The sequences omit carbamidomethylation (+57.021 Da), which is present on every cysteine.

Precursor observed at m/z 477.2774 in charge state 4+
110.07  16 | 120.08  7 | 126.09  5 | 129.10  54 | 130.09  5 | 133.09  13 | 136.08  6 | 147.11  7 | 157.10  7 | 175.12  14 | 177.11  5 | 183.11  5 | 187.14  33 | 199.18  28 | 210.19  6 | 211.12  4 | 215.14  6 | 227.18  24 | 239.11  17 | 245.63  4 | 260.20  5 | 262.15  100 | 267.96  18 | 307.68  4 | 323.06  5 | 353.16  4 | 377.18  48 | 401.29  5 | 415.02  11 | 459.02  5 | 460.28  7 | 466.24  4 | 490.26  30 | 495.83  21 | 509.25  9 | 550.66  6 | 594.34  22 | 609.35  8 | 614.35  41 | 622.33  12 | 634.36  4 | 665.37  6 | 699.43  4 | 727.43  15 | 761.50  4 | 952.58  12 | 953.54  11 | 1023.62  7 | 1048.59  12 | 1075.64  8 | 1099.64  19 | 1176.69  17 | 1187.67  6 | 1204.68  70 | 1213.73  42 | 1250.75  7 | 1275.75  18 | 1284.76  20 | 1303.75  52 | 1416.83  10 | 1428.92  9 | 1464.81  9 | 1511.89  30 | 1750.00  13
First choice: GVTHNIALLREVIIN[Deamidated]SR
Confidence: near certain
Modified residues: deamidation on N15; Molecular formula: C83H144N26O25; Mass error: +0.5 ppm; Explained intensity: 67%; Backbone bonds with an ion: 12 of 16; Protein's organism: Homo sapiens; Measured neutral mass: 1905.080 Da
Ion assignments:
110.07	imm. H
129.10	a2
157.10	b2
175.12	y1
199.18	int(LL-CO)
211.12	int(TH-CO)
227.18	int(LL)
239.11	int(TH)
245.63	y4++
262.15	y2
353.16	int(THN)
377.18	y3
466.24	int(THNI)
490.26	y4
509.25	b5
594.34	b11-NH3++
622.33	b6
699.43	y12++
953.54	parent++
1075.64	b10
1176.69	a11
1204.68	b11
1213.73	y10
1275.75	a12
1284.76	y11
1303.75	b12
1416.83	b13
1511.89	y13
1750.00	y15

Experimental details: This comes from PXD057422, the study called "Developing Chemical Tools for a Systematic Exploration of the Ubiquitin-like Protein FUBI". The sample comes from Homo sapiens. Sample details: strain: HEK293T; material: cell lysate pulldown; extract: neutravidin affinity pulldown. Peptides were produced with trypsin as the protease. Acquisition instrument: Orbitrap Exploris 480. Note that fragments of known charge are reported as if singly charged.